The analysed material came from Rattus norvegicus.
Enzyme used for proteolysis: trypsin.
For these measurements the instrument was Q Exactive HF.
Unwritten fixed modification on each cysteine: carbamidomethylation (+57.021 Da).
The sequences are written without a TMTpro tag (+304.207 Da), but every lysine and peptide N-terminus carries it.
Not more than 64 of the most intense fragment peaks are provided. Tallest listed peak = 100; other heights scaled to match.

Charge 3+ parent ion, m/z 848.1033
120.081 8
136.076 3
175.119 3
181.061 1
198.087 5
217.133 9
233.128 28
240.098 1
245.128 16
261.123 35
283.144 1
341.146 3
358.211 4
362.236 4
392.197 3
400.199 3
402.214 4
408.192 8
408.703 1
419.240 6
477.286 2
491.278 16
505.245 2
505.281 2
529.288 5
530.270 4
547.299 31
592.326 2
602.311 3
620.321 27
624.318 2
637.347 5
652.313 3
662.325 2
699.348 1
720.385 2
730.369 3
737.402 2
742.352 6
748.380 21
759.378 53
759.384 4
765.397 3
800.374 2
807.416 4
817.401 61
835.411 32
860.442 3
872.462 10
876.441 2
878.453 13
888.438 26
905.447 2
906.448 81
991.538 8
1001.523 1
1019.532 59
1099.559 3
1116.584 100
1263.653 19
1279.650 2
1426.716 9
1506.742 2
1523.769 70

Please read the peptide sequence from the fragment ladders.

The precursor has m/z 848.1033 and charge 3+, which gives a neutral mass of 2541.288 Da.

y ladder (C-terminus first), start = water + proton (19.018):
y1 175.119: +156.101 = R
y3 419.240: +244.121 = a gap that may be F + P, or L/I + M (this step gives no order)
y4 547.299: +128.059 = Q
y5 662.325: +115.026 = D
y6 759.378: +97.053 = P
y7 872.462: +113.084 = L/I
y 1263.653: +391.191 = a gap that this step does not resolve
The last y ion falls 1278.64 short of MH+, which corresponds to a gap that this step does not resolve

b ladder, starting at 1.007 for a proton, read from the N-terminus:
b1 362.236: +361.229 = G with the terminal +304.21
b2 491.278: +129.042 = E
b3 620.321: +129.043 = E
b4 748.380: +128.059 = Q
b5 835.411: +87.031 = S
b6 906.448: +71.037 = A
b7 1019.532: +113.084 = L/I
b8 1116.584: +97.052 = P
b9 1279.650: +163.066 = Y
b10 1426.716: +147.066 = F
b11 1523.769: +97.053 = P

The complement of y 872.462 lies 147.07 from b 1523.769: F

Result: GEEQSALPYFPFLPDQ<gap 244.121>R, incomplete where a mass is shown. L stands for leucine or isoleucine, which have the same mass.

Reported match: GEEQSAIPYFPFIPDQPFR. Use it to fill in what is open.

Gap 244.121 -> PF (244.121)
Its calculated mass is 2541.286 Da, and the precursor gives 2541.288.

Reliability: 99%
Ion assignments:
120.081,immonium F
136.076,immonium Y
175.119,y1+
217.133,int FP-CO
233.128,int PY-CO
245.128,int FP
261.123,int PY
341.146,int PDQ
358.211,int PFI
362.236,b1+
392.197,int FPF
402.214,y3-NH3+
408.192,int PYF
419.240,y3+
491.278,b2+
505.245,int PYFP
505.281,int FPFI
529.288,y4-H2O+
530.270,y4-NH3+
547.299,y4+
592.326,a3+
602.311,b3-H2O+
620.321,b3+
652.313,int PYFPF
662.325,y5+
720.385,a4+
730.369,b4-H2O+
742.352,y6-NH3+
748.380,b4+
759.378,y6+
765.397,int PYFPFI
807.416,a5+
817.401,b5-H2O+
835.411,b5+
872.462,y7+
878.453,a6+
888.438,b6-H2O+
906.448,b6+
991.538,a7+
1001.523,b7-H2O+
1019.532,b7+
1099.559,b8-NH3+
1116.584,b8+
1263.653,y10+
1279.650,b9+
1426.716,b10+
1506.742,b11-NH3+
1523.769,b11+